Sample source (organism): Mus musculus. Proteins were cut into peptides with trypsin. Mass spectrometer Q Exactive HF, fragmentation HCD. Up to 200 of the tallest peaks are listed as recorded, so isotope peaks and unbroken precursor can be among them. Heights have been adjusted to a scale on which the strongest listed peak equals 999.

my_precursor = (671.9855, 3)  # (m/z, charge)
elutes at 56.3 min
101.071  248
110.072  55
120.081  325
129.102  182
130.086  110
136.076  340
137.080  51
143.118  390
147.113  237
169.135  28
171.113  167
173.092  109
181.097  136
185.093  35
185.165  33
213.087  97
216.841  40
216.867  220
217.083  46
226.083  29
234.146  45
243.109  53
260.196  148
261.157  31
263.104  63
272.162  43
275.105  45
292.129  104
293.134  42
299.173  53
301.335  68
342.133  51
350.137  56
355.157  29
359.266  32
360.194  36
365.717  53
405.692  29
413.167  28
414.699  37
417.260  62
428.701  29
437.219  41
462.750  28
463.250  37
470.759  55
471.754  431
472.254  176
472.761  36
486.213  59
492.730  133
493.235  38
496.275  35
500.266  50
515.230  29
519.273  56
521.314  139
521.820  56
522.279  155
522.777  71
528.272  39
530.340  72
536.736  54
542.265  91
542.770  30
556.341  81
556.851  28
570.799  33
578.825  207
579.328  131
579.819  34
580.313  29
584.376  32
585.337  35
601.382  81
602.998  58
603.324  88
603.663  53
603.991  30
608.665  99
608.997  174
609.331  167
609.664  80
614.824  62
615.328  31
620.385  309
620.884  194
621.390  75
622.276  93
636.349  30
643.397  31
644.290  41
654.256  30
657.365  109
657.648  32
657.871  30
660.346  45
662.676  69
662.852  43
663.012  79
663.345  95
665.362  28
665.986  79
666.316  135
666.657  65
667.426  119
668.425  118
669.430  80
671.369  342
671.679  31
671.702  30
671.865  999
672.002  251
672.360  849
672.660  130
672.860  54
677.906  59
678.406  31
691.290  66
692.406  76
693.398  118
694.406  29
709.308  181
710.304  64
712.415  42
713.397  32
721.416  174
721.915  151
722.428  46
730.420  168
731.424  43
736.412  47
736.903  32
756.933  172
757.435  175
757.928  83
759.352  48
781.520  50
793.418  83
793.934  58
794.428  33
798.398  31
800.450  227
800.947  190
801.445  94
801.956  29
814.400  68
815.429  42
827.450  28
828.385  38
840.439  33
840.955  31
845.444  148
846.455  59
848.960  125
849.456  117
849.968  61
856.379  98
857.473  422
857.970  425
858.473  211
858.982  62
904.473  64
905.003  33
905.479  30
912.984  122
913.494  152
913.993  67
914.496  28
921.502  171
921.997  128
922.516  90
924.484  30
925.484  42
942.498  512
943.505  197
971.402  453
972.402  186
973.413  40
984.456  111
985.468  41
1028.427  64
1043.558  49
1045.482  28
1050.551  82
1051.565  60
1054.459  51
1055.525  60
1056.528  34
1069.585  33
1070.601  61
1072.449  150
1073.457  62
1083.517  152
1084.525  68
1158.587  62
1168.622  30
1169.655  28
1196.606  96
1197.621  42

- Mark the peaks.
  y1+ 147.113
y2+ 261.157
y3+ 417.260
y4+ 530.340
y5+ 601.382
y6+ 730.420
y6++ 365.717
y7+ 845.444
y8+ 942.498
y8++ 471.754
y9+ 1043.558
y9++ 522.279
y10+ 1158.587
b5+ 519.273
b6+ 622.276
b7+ 709.308
b7++ 355.157
b8+ 856.379
b8++ 428.701
b9+ 971.402
b9++ 486.213
b10+ 1072.449
b10++ 536.736
y1-H2O+ 129.102
y1-NH3+ 130.086
y6-H2O+ 712.415
y6-NH3+ 713.397
y7-H2O+ 827.450
y8-H2O+ 924.484
y8-NH3+ 925.484
y8-H2O++ 462.750
b7-H2O+ 691.290
b10-H2O+ 1054.459
a8+ 828.385
precursor-H2O+++ 665.986
precursor-NH3+++ 666.316
internal PDE 342.133
internal SFD 350.137
internal PDEA 413.167
Imm-F 120.081
y8++ M+1 472.254
y9++ M+1 522.777
precursor-NH3+++ M+1 666.657
y6+ M+1 731.424
y7+ M+1 846.455
y8+ M+1 943.505
b9+ M+1 972.402
b9+ M+2 973.413
b10+ M+1 1073.457

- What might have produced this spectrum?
  GRGTFCSFDTPDEAIRNK
Conf.: confident, 99%
Apparently also in the isolation window: ADDGRPFPQVIK/2 at m/z 671.86, with y2+ 260.196, y3+ 359.266, y5+ 584.376, b9+ 984.456, b10+ 1083.517, b11+ 1196.606